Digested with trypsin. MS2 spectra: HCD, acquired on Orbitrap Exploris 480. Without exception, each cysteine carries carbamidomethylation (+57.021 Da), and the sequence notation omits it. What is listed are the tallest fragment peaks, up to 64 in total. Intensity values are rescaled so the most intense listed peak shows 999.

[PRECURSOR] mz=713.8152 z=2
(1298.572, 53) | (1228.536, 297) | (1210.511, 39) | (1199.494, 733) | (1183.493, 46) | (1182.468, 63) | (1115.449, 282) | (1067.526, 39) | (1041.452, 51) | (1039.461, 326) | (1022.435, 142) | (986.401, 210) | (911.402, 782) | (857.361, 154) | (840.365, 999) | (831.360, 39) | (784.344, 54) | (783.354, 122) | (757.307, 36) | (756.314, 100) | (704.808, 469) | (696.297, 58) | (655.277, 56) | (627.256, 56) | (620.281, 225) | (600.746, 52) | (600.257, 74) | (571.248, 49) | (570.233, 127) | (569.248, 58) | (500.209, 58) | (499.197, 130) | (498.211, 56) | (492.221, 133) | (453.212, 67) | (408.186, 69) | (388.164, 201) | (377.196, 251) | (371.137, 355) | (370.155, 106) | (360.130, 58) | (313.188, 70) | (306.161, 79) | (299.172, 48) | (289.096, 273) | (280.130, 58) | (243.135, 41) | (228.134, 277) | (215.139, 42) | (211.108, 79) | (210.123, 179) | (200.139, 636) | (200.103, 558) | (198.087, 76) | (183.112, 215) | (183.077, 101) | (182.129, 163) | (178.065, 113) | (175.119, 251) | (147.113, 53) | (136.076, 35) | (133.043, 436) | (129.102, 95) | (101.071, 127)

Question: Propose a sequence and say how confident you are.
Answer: QVCQAGYQDAMR (confidence 99%)

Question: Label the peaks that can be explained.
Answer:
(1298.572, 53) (n/a) | (1228.536, 297) (n/a) | (1210.511, 39) (n/a) | (1199.494, 733) (y10) | (1183.493, 46) (n/a) | (1182.468, 63) (y10-NH3) | (1115.449, 282) (n/a) | (1067.526, 39) (n/a) | (1041.452, 51) (n/a) | (1039.461, 326) (y9) | (1022.435, 142) (y9-NH3) | (986.401, 210) (n/a) | (911.402, 782) (y8) | (857.361, 154) (n/a) | (840.365, 999) (y7) | (831.360, 39) (n/a) | (784.344, 54) (n/a) | (783.354, 122) (n/a) | (757.307, 36) (n/a) | (756.314, 100) (n/a) | (704.808, 469) (precursor-H2O²⁺) | (696.297, 58) (n/a) | (655.277, 56) (n/a) | (627.256, 56) (b6-NH3) | (620.281, 225) (y5) | (600.746, 52) (n/a) | (600.257, 74) (n/a) | (571.248, 49) (n/a) | (570.233, 127) (b5-NH3) | (569.248, 58) (b5-H2O) | (500.209, 58) (n/a) | (499.197, 130) (b4-NH3) | (498.211, 56) (b4-H2O) | (492.221, 133) (y4) | (453.212, 67) (n/a) | (408.186, 69) (n/a) | (388.164, 201) (b3) | (377.196, 251) (y3) | (371.137, 355) (b3-NH3) | (370.155, 106) (b3-H2O) | (360.130, 58) (CQA internal) | (313.188, 70) (n/a) | (306.161, 79) (y2) | (299.172, 48) (n/a) | (289.096, 273) (CQ internal) | (280.130, 58) (n/a) | (243.135, 41) (n/a) | (228.134, 277) (b2) | (215.139, 42) (n/a) | (211.108, 79) (b2-NH3) | (210.123, 179) (b2-H2O) | (200.139, 636) (a2) | (200.103, 558) (QA internal) | (198.087, 76) (n/a) | (183.112, 215) (n/a) | (183.077, 101) (n/a) | (182.129, 163) (n/a) | (178.065, 113) (n/a) | (175.119, 251) (y1) | (147.113, 53) (n/a) | (136.076, 35) (imm Y) | (133.043, 436) (imm C(cam)) | (129.102, 95) (n/a) | (101.071, 127) (a1)

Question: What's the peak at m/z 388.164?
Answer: The ion observed at m/z 388.164 is b3. It represents the first 3 residues (QVC), charge 1+.